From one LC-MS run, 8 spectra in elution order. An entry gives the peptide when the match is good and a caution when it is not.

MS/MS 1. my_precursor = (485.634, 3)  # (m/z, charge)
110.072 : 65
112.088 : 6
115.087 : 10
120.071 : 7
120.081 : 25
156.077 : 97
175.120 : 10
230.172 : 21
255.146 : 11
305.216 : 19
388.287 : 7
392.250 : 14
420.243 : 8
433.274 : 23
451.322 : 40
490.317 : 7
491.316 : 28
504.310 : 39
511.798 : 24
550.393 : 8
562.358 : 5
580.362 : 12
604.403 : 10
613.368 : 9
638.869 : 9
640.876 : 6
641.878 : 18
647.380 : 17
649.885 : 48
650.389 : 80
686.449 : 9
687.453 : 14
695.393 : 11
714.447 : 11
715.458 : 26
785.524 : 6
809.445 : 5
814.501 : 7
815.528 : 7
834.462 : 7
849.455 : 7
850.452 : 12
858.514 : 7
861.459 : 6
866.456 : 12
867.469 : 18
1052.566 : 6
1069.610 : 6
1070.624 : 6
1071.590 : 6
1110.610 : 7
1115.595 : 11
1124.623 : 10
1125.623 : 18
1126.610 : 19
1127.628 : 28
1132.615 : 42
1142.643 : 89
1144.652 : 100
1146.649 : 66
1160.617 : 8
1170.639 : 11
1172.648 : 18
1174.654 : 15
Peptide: [TMTpro]-SVLRDEK[TMTpro] 0.90
Calculated mass: 1453.8750 Da; Order taken from the database: none
Identified fragments: 112.088 is R-NH3 immonium, 305.216 is whole tag, 392.250 is b1, 451.322 is y1, 491.316 is b2, 562.358 is y2-H2O, 580.362 is y2, 604.403 is b3, 695.393 is y3, 834.462 is y4-NH3, 858.514 is b5-NH3

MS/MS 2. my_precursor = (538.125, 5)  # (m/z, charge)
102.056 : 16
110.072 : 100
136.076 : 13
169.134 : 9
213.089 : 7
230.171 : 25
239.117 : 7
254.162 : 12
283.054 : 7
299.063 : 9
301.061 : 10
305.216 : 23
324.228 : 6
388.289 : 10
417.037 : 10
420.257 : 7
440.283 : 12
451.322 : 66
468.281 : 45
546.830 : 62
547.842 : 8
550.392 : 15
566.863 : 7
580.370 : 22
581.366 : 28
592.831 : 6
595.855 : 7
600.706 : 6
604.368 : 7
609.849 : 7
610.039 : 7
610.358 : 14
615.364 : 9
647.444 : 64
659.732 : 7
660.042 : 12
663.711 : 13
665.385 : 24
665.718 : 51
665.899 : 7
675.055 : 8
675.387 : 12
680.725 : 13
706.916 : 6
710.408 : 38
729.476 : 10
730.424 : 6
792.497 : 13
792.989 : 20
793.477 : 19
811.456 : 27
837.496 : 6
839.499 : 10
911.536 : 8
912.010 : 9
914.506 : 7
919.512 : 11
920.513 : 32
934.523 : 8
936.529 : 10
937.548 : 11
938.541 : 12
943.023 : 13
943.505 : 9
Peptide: [TMTpro]-YLETHPRPPK[TMTpro]PDPVK[TMTpro] 0.99
Calculated mass: 2685.5788 Da; Taxon: Mus musculus; Order taken from the database: P6-D12
Identified fragments: 102.056 is E immonium, 110.072 is H immonium, 136.076 is Y immonium, 213.089 is int. PD, 239.117 is int. TH, 254.162 is int. PR, 305.216 is whole tag, 324.228 is y3++, 440.283 is a1, 451.322 is y1, 468.281 is b1, 550.392 is y2, 580.370 is y10+++, 581.366 is b2, 592.831 is b7-NH3++, 647.444 is y3, 659.732 is y12+++, 680.725 is b12+++, 710.408 is b3, 811.456 is b4, 839.499 is int. PPK[TMTpro]PD

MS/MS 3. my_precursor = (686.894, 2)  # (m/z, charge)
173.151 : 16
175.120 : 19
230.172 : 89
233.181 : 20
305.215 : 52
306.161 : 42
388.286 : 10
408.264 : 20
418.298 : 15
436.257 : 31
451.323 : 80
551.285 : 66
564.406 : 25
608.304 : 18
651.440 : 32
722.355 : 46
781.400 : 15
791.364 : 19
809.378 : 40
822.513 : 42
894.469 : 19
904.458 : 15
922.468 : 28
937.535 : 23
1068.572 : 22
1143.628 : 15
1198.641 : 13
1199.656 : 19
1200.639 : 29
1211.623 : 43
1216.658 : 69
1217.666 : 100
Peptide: [TMTpro]-MDGNSLK[TMTpro] 0.99
Calculated mass: 1371.7677 Da; Taxon: Mus musculus; Order taken from the database: none
Identified fragments: 305.215 is whole tag, 408.264 is a1, 436.257 is b1, 451.323 is y1, 551.285 is b2, 564.406 is y2, 608.304 is b3, 651.440 is y3, 722.355 is b4, 791.364 is b5-H2O, 809.378 is b5, 822.513 is y5, 894.469 is a6, 904.458 is b6-H2O, 922.468 is b6, 937.535 is y6

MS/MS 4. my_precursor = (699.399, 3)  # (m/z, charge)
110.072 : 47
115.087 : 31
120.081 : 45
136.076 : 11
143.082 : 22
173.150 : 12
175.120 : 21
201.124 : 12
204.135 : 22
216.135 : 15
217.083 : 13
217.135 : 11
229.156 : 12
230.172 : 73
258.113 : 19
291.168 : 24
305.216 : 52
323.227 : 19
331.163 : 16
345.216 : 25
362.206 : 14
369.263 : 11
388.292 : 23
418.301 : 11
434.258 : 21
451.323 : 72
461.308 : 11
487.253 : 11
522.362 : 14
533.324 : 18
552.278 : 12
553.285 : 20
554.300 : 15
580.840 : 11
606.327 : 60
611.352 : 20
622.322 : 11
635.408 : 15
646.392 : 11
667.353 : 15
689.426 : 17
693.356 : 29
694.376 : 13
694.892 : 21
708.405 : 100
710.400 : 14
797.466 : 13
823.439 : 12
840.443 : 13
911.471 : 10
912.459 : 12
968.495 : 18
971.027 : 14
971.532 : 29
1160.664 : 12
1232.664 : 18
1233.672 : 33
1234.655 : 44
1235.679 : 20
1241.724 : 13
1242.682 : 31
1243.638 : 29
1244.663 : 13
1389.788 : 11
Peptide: [TMTpro]-K[TMTpro]YMELDPC[Carbamidomethyl]K[TMTpro] 0.99
Calculated mass: 2095.1628 Da; Taxon: Mus musculus; Order taken from the database: Y2-E4
Identified fragments: 136.076 is Y immonium, 305.216 is whole tag, 369.263 is b1++, 451.323 is y1, 580.840 is b4++, 611.352 is y2, 694.892 is b6++, 708.405 is y3, 823.439 is y4, 1160.664 is b4

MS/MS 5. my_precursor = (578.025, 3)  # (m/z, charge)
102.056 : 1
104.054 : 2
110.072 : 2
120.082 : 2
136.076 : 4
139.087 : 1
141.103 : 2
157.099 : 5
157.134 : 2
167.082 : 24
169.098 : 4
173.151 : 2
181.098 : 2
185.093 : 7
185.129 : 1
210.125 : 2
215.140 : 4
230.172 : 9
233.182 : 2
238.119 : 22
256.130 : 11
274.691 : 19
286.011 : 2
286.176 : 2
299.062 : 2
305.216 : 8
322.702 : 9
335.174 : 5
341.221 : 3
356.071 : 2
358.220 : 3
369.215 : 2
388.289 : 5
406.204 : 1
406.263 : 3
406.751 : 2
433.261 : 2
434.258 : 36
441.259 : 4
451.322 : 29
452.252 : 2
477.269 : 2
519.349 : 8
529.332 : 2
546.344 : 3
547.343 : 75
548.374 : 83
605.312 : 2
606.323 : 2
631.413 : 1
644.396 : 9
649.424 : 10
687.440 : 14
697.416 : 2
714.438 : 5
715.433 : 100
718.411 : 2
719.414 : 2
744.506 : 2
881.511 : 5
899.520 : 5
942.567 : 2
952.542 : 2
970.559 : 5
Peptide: [TMTpro]-EIPAPSALTPK[TMTpro] 0.99
Calculated mass: 1731.0428 Da; Taxon: Mus musculus; Order taken from the database: P5-S6
Identified fragments: 102.056 is E immonium, 141.103 is int. PA-CO, 157.099 is int. PS-CO, 157.134 is int. AL-CO, 167.082 is int. PS-H2O, 169.098 is int. PA, 185.093 is int. PS, 185.129 is int. AL, 215.140 is int. LT, 238.119 is int. APS-H2O, 256.130 is int. APS, 274.691 is y2++, 286.176 is int. ALT, 305.216 is whole tag, 369.215 is int. PSAL, 406.263 is a1, 434.258 is b1, 451.322 is y1, 519.349 is a2, 529.332 is b2-H2O, 547.343 is b2, 548.374 is y2, 631.413 is y3-H2O, 644.396 is b3, 649.424 is y3, 687.440 is a4, 697.416 is b4-H2O, 715.433 is b4, 881.511 is b6-H2O, 899.520 is b6, 942.567 is a7, 952.542 is b7-H2O, 970.559 is b7

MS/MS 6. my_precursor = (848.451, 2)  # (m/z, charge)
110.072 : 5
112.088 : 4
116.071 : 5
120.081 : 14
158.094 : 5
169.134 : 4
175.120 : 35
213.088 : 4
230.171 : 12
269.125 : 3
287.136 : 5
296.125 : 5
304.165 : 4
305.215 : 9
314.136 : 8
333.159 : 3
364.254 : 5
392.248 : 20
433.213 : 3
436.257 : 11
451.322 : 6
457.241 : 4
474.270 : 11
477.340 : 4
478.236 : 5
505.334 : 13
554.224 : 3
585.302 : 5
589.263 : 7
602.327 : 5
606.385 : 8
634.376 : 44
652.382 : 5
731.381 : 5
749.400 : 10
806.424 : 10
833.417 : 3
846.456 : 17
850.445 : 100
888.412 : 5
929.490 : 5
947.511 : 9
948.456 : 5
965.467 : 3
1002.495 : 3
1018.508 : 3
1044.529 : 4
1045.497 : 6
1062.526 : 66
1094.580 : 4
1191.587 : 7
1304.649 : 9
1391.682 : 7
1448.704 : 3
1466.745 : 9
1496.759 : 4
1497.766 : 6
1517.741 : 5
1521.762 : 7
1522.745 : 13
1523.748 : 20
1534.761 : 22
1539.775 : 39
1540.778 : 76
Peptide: [TMTpro]-SLEPDTFQGLER 0.99
Calculated mass: 1694.8800 Da; Taxon: Mus musculus; Order taken from the database: G9-L10
Identified fragments: 112.088 is R-NH3 immonium, 120.081 is F immonium, 158.094 is y1-NH3, 175.120 is y1, 213.088 is int. PD, 287.136 is y2-NH3, 296.125 is int. PDT-H2O, 304.165 is y2, 305.215 is whole tag, 314.136 is int. PDT, 333.159 is int. FQG, 364.254 is a1, 392.248 is b1, 457.241 is y4-NH3, 474.270 is y4, 477.340 is a2, 505.334 is b2, 585.302 is y5-NH3, 589.263 is int. PDTFQ, 602.327 is y5, 606.385 is a3, 634.376 is b3, 731.381 is y6-H2O, 749.400 is y6, 833.417 is y7-NH3, 846.456 is b5, 850.445 is y7, 929.490 is b6-H2O, 947.511 is b6, 948.456 is y8-NH3, 965.467 is y8, 1044.529 is y9-H2O, 1045.497 is y9-NH3, 1062.526 is y9, 1094.580 is b7, 1191.587 is y10, 1304.649 is y11, 1521.762 is b11

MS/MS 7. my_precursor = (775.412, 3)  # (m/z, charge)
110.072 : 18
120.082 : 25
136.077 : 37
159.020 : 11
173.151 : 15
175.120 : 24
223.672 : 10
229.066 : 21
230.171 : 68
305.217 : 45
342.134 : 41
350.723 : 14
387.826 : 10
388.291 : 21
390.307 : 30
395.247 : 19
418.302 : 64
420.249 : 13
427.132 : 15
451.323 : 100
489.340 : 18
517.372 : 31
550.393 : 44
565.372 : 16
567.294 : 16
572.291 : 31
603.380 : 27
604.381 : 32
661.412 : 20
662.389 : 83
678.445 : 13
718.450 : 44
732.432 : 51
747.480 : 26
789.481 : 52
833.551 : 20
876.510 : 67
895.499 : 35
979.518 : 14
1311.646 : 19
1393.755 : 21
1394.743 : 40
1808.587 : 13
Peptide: [TMTpro]-IANEYPEDFVNYNK[TMTpro] 0.99
Calculated mass: 2323.1982 Da; Taxon: Mus musculus; Order taken from the database: P6-Y12
Identified fragments: 120.082 is F immonium, 136.077 is Y immonium, 305.217 is whole tag, 342.134 is int. PED, 390.307 is a1, 418.302 is b1, 451.323 is y1, 489.340 is b2, 565.372 is y2, 603.380 is b3, 732.432 is b4, 895.499 is b5

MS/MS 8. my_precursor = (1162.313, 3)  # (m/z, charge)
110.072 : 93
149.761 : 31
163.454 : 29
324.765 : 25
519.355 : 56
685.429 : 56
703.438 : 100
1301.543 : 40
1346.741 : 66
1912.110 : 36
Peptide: [TMTpro]-TLPSPPPEEAHLPLAGQVPSQLYAASLLQR 0.60
Identified fragments: 110.072 is H immonium, 519.355 is b2, 685.429 is b4-H2O, 703.438 is b4, 1346.741 is y12

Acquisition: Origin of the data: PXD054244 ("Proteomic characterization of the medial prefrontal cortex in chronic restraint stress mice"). The sample derives from Mus musculus. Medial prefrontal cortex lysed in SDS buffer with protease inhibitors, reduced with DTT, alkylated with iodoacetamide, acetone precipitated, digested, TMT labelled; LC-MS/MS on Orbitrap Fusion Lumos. Recorded for this sample: material: medial prefrontal cortex. Enzyme used for proteolysis: trypsin. MS used: Orbitrap Fusion Lumos.